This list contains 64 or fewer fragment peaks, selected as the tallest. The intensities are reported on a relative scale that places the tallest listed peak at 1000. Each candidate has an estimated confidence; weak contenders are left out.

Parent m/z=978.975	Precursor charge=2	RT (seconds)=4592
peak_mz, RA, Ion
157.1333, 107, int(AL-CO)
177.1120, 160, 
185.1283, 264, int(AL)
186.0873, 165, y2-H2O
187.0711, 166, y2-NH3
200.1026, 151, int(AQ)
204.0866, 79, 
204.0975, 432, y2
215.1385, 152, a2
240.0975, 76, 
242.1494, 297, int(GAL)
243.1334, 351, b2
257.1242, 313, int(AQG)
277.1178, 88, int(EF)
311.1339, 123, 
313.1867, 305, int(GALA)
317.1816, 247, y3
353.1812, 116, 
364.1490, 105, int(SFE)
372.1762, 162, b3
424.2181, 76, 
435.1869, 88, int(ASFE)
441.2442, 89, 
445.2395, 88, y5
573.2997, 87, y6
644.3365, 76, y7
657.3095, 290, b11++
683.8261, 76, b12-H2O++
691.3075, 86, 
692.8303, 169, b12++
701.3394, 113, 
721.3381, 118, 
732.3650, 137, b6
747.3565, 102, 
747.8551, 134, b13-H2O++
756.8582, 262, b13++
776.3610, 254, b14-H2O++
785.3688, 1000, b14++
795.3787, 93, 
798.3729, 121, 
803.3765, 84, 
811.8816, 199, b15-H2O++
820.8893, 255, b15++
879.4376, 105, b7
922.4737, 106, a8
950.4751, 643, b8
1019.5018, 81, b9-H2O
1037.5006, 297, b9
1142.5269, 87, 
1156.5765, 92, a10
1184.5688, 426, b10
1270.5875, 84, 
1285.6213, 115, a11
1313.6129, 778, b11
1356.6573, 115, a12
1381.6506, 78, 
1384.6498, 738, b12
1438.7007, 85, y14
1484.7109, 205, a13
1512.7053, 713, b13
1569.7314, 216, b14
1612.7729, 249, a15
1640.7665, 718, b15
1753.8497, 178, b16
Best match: LEEFGRFASFEAQGALAN, 99%
Bond coverage: 14 of 17
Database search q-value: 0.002
Precursor neutral mass: 1955.935 Da
Residues the ladder does not order: L1-E2, G5-R6, A17-N18

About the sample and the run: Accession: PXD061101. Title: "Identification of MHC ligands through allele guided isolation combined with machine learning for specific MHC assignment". The sample is from Homo sapiens. Sample conditions: strain: LP-1; material: cell line MHC class I immunopeptides; extract: 50% acetonitrile C18 elution. Protease digestion: not performed. Instrument = Q Exactive; fragmentation = HCD.